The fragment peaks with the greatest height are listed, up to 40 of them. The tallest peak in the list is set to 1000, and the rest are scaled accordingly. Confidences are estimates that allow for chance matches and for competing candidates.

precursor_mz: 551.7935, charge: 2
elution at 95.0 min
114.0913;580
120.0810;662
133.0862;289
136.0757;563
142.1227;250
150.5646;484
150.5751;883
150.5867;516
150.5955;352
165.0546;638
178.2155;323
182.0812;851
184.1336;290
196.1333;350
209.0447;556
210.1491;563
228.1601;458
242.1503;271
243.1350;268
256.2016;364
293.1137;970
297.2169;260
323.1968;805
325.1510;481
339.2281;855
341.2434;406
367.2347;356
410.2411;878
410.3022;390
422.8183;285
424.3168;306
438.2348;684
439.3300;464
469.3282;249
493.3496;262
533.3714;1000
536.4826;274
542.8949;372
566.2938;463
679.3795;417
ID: [-17.0265]-QVNIQIIEY
Reliability: 99%
Runners-up: none found
Mods: cyclisation to pyroglutamate on the N-terminus
Molecular formula: C51H79N11O16
Monoisotopic mass: 1101.5706 Da
Explained intensity: 27%
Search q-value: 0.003
From protein: BTB/POZ domain-containing protein 1 (BTBD1, Q9H0C5)
Position in protein: 377-385
Measured neutral mass: 1101.572 Da
Order taken from the database: Q1-N3, I7-E8
Fragment matches: y2-H2O = 293.1137, a4 = 410.2411, y1 = 182.0812, b4 = 438.2348, immonium Y = 136.0757, b3 = 325.1510, b5 = 566.2938, b6 = 679.3795

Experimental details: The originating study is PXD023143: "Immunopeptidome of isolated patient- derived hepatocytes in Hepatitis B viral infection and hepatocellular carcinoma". The biological material was derived from Homo sapiens. The sample: extract: HLA-I bound peptides (immunoprecipitation). Peptides analyzed as is, no protease digest. The spectra come from Orbitrap Fusion Lumos, and fragmentation was by HCD.